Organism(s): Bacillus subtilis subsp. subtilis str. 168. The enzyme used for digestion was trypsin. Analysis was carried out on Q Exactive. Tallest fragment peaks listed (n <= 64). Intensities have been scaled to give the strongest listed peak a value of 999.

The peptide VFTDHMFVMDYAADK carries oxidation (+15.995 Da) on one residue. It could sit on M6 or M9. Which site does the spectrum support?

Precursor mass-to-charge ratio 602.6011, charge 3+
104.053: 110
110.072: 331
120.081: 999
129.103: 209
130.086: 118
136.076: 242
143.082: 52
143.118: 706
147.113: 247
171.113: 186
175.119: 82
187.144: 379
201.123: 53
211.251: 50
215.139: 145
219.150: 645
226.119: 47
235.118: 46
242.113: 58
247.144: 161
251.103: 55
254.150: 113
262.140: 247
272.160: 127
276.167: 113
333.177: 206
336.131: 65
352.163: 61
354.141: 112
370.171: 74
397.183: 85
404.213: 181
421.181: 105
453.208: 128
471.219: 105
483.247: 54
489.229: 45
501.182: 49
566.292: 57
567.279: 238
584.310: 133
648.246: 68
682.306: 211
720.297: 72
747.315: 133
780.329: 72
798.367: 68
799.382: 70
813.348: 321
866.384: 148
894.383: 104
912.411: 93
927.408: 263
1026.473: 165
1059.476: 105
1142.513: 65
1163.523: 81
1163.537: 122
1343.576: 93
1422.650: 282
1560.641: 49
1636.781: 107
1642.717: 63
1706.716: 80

Ion evidence (b6 at 747.315, y7 at 813.348 and y9 at 1059.476) fits M6, not M9. The peptide is VFTDHM(+15.99)FVMDYAADK, with the modification on M6.

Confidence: high
Marked peaks:
* 104.053 = imm. M
* 110.072 = imm. H
* 120.081 = imm. F
* 129.103 = y1-18
* 130.086 = y1-17
* 136.076 = imm. Y
* 143.082 = internal AA
* 147.113 = y1
* 219.150 = a2
* 247.144 = b2
* 262.140 = y2
* 333.177 = y3
* 336.131 = internal TDH-18
* 354.141 = internal TDH
* 404.213 = y4
* 567.279 = y5
* 682.306 = y6
* 747.315 = b6
* 780.329 = y13^2+
* 813.348 = y7
* 866.384 = a7
* 894.383 = b7
* 912.411 = y8
* 1059.476 = y9
* 1142.513 = y10-64
* 1343.576 = y11
* 1642.717 = y14-64
* 1706.716 = y14